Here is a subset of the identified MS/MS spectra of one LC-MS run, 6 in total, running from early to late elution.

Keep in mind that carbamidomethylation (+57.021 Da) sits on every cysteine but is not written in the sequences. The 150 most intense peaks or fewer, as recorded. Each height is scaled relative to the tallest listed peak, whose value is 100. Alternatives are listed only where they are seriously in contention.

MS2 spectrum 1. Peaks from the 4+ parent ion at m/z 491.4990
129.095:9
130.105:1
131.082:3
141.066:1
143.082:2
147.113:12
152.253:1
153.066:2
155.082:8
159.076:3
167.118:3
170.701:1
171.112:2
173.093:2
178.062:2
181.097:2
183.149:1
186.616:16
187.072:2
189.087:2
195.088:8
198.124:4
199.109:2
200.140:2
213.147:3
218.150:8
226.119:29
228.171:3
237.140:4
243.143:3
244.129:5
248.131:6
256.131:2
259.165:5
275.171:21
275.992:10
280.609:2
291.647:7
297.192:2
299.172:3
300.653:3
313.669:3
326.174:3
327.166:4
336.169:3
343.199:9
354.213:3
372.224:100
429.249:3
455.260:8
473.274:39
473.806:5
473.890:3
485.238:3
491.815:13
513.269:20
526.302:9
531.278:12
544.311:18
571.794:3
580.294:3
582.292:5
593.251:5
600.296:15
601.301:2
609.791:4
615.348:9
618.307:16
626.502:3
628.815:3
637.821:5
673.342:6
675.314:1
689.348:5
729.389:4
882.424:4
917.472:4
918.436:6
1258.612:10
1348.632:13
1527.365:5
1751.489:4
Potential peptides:
1. KVDSTSADNKSTNAATPGAK | near certain, 99%
Modifications: none
Chemical formula: C79H135N25O33
Precursor error: +0.8 ppm
Bond coverage: 14 of 19
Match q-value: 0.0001
Species: Plasmodium falciparum
Fragment assignments: 147.113 [y1+] | 218.150 [y2+] | 275.171 [y3+] | 372.224 [y4+] | 186.616 [y4++] | 473.274 [y5+] | 237.140 [y5++] | 544.311 [y6+] | 615.348 [y7+] | 729.389 [y8+] | 917.472 [y10+] | 637.821 [y13++] | 673.342 [y14++] | 228.171 [b2+] | 343.199 [b3+] | 531.278 [b5+] | 618.307 [b6+] | 689.348 [b7+] | 1348.632 [b13+] | 200.140 [y2-H2O+] | 354.213 [y4-H2O+] | 455.260 [y5-H2O+] | 526.302 [y6-H2O+] | 299.172 [y7-H2O++] | 571.794 [y12-NH3++] | 628.815 [y13-H2O++] | 326.174 [b3-NH3+] | 513.269 [b5-H2O+] | 600.296 [b6-H2O+] | 300.653 [b6-H2O++] | 336.169 [b7-H2O++] | 131.082 [internal SA-CO] | 141.066 [internal SA-H2O] | 143.082 [internal AA] | 155.082 [internal PG] | 159.076 [internal SA] | 171.112 [internal TP-CO] | 173.093 [internal AT] | 181.097 [internal TP-H2O] | 187.072 [internal AD] | 189.087 [internal ST] | 199.109 [internal TP] | 226.119 [internal PGA] | 243.143 [internal NK] | 244.129 [internal AAT] | 256.131 [internal TPG] | 327.166 [internal ATPG] | 601.301 [b6-H2O+ M+1]

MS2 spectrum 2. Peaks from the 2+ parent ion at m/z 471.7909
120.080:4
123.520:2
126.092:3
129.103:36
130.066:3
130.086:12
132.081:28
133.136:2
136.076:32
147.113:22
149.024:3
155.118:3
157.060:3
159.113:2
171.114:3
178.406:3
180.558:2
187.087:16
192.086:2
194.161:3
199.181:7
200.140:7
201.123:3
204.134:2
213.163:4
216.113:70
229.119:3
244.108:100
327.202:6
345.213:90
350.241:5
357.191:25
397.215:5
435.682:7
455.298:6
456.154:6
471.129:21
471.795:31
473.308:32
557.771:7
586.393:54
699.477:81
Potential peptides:
1. GWLIKPTK | very likely, 95%
Modifications: none
Chemical formula: C46H75N11O10
Precursor error: -2.7 ppm
Bond coverage: 4 of 7
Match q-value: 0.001
Species: Plasmodium falciparum
Fragment assignments: 147.113 [y1+] | 345.213 [y3+] | 586.393 [y5+] | 699.477 [y6+] | 350.241 [y6++] | 244.108 [b2+] | 357.191 [b3+] | 129.103 [y1-H2O+] | 130.086 [y1-NH3+] | 327.202 [y3-H2O+] | 455.298 [y4-H2O+] | 216.113 [a2+] | 471.795 [p++]

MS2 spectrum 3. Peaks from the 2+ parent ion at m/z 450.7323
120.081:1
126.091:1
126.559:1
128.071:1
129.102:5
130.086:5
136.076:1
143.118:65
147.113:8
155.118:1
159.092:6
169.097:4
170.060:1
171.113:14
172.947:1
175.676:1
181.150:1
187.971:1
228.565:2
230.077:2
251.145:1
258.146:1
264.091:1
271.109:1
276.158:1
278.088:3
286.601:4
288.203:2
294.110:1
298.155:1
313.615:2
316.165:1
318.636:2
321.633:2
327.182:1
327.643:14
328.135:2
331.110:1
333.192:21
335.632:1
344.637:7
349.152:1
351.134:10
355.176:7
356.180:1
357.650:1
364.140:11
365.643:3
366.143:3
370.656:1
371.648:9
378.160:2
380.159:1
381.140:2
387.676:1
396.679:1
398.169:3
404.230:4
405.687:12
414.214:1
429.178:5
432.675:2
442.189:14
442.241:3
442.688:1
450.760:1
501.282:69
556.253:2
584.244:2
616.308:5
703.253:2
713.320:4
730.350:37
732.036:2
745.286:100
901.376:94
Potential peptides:
1. GLNDPAWK | near certain, 99%
Modifications: none
Chemical formula: C41H61N11O12
Precursor error: -0.1 ppm
Bond coverage: 6 of 7
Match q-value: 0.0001
Species: Plasmodium falciparum
Fragment assignments: 147.113 [y1+] | 333.192 [y2+] | 404.230 [y3+] | 501.282 [y4+] | 251.145 [y4++] | 616.308 [y5+] | 730.350 [y6+] | 171.113 [b2+] | 129.102 [y1-H2O+] | 130.086 [y1-NH3+] | 316.165 [y2-NH3+] | 713.320 [y6-NH3+] | 143.118 [a2+] | 169.097 [internal PA] | 230.077 [internal ND] | 355.176 [internal PAW] | 398.169 [internal NDPA] | 159.092 [imm W] | 356.180 [internal PAW M+1]

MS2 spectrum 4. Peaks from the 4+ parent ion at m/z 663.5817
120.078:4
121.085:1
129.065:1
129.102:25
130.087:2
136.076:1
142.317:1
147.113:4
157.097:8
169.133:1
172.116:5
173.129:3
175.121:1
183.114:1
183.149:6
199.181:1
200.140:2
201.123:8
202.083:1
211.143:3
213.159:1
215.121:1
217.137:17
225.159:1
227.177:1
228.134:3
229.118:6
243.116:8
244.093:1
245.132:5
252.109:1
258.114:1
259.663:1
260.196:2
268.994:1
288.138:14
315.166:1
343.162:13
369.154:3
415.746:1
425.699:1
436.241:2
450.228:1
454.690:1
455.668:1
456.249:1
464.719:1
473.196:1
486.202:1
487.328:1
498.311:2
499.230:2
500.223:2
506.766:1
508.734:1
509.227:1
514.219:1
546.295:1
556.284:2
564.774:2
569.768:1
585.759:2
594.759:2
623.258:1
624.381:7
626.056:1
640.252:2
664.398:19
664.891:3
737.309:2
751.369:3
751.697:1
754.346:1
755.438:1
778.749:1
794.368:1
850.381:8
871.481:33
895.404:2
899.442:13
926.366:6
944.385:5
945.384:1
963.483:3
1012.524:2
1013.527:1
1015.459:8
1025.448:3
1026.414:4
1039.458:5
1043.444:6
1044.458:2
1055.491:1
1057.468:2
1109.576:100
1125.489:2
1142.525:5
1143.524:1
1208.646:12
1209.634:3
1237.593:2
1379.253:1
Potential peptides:
1. GVMLSNENFHNTVVPLCDHNIIK | very likely, 90%
Modifications: only the fixed ones
Chemical formula: C115H183N33O35S2
Precursor error: -0.7 ppm
Bond coverage: 10 of 22
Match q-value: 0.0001
Species: Plasmodium falciparum
Fragment assignments: 147.113 [y1+] | 260.196 [y2+] | 487.328 [y4+] | 624.381 [y5+] | 899.442 [y7+] | 450.228 [y7++] | 1012.524 [y8+] | 506.766 [y8++] | 1109.576 [y9+] | 1208.646 [y10+] | 157.097 [b2+] | 288.138 [b3+] | 130.087 [y1-NH3+] | 129.102 [a2+] | 173.129 [internal LS-CO] | 183.114 [internal LS-H2O] | 183.149 [internal PL-CO] | 199.181 [internal II-CO] | 200.140 [internal NI-CO] | 201.123 [internal LS] | 202.083 [internal SN] | 211.143 [internal PL] | 217.137 [internal ML-CO] | 227.177 [internal II] | 228.134 [internal NI] | 244.093 [internal NE] | 245.132 [internal ML] | 252.109 [internal HN] | 315.166 [internal LSN] | 486.202 [internal PLCD] | 500.223 [internal FHNT] | 623.258 [internal PLCDH] | 737.309 [internal PLCDHN] | 1013.527 [y8+ M+1]

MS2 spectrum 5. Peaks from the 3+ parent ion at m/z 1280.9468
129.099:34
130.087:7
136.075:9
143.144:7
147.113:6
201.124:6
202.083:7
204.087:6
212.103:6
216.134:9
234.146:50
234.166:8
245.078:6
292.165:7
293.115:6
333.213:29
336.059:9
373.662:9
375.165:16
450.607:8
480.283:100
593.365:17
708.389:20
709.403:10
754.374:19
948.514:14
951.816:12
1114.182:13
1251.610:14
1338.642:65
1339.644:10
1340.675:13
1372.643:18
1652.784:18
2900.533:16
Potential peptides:
1. YKYEGIDLTDSSPNYELSLNSLSDSQNVDIFVSK | very likely, 90%
Modifications: none
Chemical formula: C169H258N40O62
Precursor error: -2.1 ppm
Bond coverage: 12 of 33
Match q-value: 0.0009
Species: Plasmodium falciparum
Fragment assignments: 147.113 [y1+] | 234.146 [y2+] | 333.213 [y3+] | 480.283 [y4+] | 593.365 [y5+] | 708.389 [y6+] | 1251.610 [y11+] | 1338.642 [y12+] | 1652.784 [y15+] | 292.165 [b2+] | 754.374 [b6+] | 1372.643 [b12+] | 130.087 [y1-NH3+] | 216.134 [y2-H2O+] | 201.124 [internal LS] | 202.083 [internal NS] | 212.103 [internal PN] | 293.115 [internal YE] | 375.165 [internal PNY] | 136.075 [imm Y] | 1339.644 [y12+ M+1]

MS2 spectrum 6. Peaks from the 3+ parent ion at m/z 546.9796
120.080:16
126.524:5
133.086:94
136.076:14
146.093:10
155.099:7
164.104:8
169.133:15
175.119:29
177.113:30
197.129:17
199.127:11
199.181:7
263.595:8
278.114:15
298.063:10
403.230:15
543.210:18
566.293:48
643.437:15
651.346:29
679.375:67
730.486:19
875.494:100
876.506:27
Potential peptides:
1. LLYNFIPVLYIDR | near certain, 99%
Modifications: none
Chemical formula: C81H123N17O19
Precursor error: -0.7 ppm
Bond coverage: 6 of 12
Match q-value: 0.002
Species: Plasmodium falciparum
Fragment assignments: 175.119 [y1+] | 403.230 [y3+] | 566.293 [y4+] | 679.375 [y5+] | 875.494 [y7+] | 651.346 [b5+] | 199.181 [a2+] | 169.133 [internal PV-CO] | 197.129 [internal PV] | 278.114 [internal YN] | 120.080 [imm F] | 136.076 [imm Y]

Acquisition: Source organism: Plasmodium falciparum 3D7. The study tests how inhibiting N-myristoyltransferase with IMP-1002 during schizogony affects protein myristoylation in synchronized blood-stage Plasmodium falciparum. Parasites were metabolically labelled with the myristic acid analogue YnMyr for 11 hours (34 to 45 hours post-invasion) in the presence of IMP-1002 or DMSO. Labelled proteins were click-tagged, enriched on neutravidin and quantified label-free, with 3 biological replicates each injected 3 times. Sample conditions: strain: 3D7; material: schizont-stage parasites (saponin-lysed infected erythrocytes); treatment: vehicle (DMSO); time: 11 hours labelling, 34 to 45 hours post-invasion; medium: RPMI 1640 with Albumax II; extract: YnMyr-labelled proteins, neutravidin enriched. Proteins were digested with trypsin. Analysis was carried out on Q Exactive.